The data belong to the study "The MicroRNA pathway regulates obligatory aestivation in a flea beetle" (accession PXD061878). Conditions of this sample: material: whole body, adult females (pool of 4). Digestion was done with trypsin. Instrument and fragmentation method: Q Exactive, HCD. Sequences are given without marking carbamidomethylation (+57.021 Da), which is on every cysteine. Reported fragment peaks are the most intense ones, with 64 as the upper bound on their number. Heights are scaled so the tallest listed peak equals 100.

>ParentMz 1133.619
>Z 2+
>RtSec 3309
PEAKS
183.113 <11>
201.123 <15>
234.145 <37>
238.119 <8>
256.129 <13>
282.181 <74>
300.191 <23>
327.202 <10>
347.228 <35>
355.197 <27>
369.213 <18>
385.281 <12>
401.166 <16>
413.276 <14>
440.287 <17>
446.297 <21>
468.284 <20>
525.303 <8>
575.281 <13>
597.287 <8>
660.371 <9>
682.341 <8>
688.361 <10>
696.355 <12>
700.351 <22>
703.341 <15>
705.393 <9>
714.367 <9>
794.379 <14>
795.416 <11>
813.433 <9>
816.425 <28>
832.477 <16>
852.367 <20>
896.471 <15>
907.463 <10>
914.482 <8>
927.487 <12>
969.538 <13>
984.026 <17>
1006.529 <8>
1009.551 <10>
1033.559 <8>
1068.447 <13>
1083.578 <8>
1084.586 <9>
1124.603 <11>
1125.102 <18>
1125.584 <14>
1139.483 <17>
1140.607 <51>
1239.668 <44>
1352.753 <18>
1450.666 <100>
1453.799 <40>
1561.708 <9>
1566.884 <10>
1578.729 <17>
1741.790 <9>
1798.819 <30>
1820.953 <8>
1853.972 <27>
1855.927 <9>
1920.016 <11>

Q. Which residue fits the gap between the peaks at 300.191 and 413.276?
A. gap=113.085; residue=leucine or isoleucine (L/I); residue mass=113.084

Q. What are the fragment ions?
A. 183.11 = b2-H2O+, 201.12 = b2+, 234.15 = y2+, 282.18 = b3-H2O+, 300.19 = b3+, 347.23 = y3+, 385.28 = a4+, 401.17 = internal-IGDD, 413.28 = b4+, 446.30 = y4+, 682.34 = b7-H2O+, 700.35 = b7+, 813.43 = b8+, 832.48 = y8+, 896.47 = b9-H2O+, 914.48 = b9+, 927.49 = y18++, 969.54 = y9+, 984.03 = y19++, 1009.55 = b10-H2O+, 1033.56 = y20++, 1083.58 = y10+, 1084.59 = y10+ isotope, 1124.60 = precursor-H2O++, 1125.10 = precursor-NH3++, 1140.61 = y11+, 1239.67 = y12+, 1352.75 = y13+, 1453.80 = y14+, 1566.88 = y15+, 1820.95 = b18+, 1853.97 = y18+, 1920.02 = b19+

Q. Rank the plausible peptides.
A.
  VTVIGDDITIVGNHGSEIVISK, near certain
Another precursor seems to contribute: IPSAVGYQPTLATDMGTMQER [z=2] - 369.21 = b4+, 468.28 = b5+, 525.30 = b6+, 816.43 = b8+, 852.37 = y7+, 1068.45 = y9+, 1139.48 = y10+, 1450.67 = y13+, 1578.73 = y14+, 1741.79 = y15+, 1798.82 = y16+